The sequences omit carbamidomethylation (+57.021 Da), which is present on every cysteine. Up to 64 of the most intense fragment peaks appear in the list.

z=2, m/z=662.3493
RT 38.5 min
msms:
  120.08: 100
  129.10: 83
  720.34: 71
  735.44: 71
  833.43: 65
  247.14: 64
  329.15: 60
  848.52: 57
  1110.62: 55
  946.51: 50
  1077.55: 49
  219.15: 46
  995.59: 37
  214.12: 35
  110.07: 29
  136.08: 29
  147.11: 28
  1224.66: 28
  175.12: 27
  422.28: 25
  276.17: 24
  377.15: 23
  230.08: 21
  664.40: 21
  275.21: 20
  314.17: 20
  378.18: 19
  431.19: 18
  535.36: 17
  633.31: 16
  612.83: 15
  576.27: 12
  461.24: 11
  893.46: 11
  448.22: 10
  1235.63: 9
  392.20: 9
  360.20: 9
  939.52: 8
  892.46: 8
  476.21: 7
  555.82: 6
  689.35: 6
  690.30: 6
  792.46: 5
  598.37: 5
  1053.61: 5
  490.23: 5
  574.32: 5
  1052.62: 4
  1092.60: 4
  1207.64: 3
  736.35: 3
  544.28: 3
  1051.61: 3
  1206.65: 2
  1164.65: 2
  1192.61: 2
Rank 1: VFMLLSCIGQR (high)
PTMs: only the fixed ones | Calculated mass: 1322.6839 Da | Precursor mass error: +0.1 ppm | Bonds covered: 7 of 10 | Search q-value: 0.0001 | Order not shown by the fragments: V1-F2, C7-I8, G9-Q10
Peak assignments: {"120.08": "Imm-F", "720.34": "y6+", "833.43": "y7+", "247.14": "b2+", "946.51": "y8+", "1077.55": "y9+", "219.15": "a2+", "175.12": "y1+", "378.18": "b3+", "633.31": "y5+", "392.20": "internal FML", "360.20": "y3+"}

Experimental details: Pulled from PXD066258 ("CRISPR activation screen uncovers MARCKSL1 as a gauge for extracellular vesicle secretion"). Species sampled: Homo sapiens. Proteolysis: trypsin. Fragmentation was carried out by HCD.